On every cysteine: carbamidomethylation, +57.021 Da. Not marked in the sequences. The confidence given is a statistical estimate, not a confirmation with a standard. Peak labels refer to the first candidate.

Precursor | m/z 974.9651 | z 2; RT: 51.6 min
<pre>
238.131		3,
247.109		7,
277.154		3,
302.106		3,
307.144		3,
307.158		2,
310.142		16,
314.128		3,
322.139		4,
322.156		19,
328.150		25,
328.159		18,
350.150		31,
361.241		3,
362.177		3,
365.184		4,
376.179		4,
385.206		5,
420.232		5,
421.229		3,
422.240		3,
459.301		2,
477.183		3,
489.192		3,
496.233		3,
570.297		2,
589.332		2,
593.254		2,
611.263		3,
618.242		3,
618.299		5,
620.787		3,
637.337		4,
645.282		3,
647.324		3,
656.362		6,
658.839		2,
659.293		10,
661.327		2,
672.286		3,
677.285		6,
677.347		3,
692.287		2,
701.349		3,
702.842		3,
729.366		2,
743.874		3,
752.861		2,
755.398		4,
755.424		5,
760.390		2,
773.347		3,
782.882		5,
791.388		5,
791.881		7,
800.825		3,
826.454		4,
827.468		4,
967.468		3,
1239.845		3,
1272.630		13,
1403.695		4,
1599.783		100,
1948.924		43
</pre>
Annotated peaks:
307.14 y2
420.23 y3
656.36 y5
755.42 y6
826.45 y7
1272.63 y11
701.35 y12++
1599.78 y14
350.15 b2
677.29 b5
791.39 y14-H2O++
791.88 y14-NH3++
659.29 b5-H2O
322.16 a2
1948.92 parent
310.14 internal-PTE-H2O
328.15 internal-PTE
611.26 internal-PTEPGE
Call: YWPTEPGEYAVHVLCK
ID confidence: secure, 99%
Could also be: none
Formula: C91H129N21O25S
Monoisotopic mass: 1947.9189 Da
Mass error: -1.7 ppm
Bond coverage: 8 of 15
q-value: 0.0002
Precursor neutral mass: 1947.916 Da
Residues the ladder does not order: Y1-W2, P3-T4, P6-Y9, H12-V13, C15-K16

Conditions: Sample details: extract: PBS wash with protease inhibitors. Digest: trypsin. The mass spectrometer was timsTOF Pro.